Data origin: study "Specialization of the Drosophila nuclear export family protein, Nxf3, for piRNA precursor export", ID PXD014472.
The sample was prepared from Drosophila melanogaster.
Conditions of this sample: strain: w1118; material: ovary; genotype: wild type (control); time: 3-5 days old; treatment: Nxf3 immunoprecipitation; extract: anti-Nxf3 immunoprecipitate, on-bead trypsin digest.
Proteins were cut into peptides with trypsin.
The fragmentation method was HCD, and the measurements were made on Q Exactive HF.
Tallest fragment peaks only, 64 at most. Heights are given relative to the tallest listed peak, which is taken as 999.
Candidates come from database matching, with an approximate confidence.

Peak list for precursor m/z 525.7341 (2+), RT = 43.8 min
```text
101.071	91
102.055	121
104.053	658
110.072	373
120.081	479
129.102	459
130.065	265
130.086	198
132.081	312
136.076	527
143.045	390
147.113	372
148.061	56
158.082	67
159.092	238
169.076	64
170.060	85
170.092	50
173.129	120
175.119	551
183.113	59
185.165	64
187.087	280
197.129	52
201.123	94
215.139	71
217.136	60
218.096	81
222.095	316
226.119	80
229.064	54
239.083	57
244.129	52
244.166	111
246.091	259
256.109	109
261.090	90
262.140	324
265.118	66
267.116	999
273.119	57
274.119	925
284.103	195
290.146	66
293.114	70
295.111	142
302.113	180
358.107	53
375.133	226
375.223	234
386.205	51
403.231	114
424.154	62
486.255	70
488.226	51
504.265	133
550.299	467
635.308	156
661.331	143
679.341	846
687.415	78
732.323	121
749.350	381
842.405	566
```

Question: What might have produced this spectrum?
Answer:
  DWNMELDK - 99%

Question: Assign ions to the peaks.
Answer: imm. E 102.055, imm. M 104.053, y_1-H2O 129.102, y_1-NH3 130.086, y_1 147.113, imm. W 159.092, y_2-H2O 244.129, y_2 262.140, a_2 274.119, b_2-H2O 284.103, b_2 302.113, int(NME) 375.133, y_3 375.223, y_4-H2O 486.255, y_4 504.265, y_5 635.308, y_6-NH3 732.323, y_6 749.350